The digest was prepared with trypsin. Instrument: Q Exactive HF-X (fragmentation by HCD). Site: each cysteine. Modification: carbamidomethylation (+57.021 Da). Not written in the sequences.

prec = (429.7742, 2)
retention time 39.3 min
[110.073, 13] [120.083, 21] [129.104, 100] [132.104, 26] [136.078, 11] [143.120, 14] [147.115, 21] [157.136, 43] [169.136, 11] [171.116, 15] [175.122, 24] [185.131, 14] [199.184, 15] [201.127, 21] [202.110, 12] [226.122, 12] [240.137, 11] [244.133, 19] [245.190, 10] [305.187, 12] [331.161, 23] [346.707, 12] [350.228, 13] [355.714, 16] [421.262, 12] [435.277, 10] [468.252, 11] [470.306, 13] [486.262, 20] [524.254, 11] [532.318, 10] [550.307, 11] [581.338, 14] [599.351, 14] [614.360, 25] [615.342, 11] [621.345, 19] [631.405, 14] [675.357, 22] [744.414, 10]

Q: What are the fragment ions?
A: 132.104 [y1], 240.137 [b2-H2O], 245.190 [y2], 355.714 [b6-NH3++], 421.262 [precursor-NH3++], 468.252 [b4-H2O], 470.306 [y4-H2O], 486.262 [b4], 614.360 [b5]

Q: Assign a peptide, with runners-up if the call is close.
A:
- KELDKLI 85%
- KELDKIL 10%

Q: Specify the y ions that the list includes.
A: y1 and y2.

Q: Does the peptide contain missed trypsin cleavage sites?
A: Number missed: 2, directly after K1 and K5.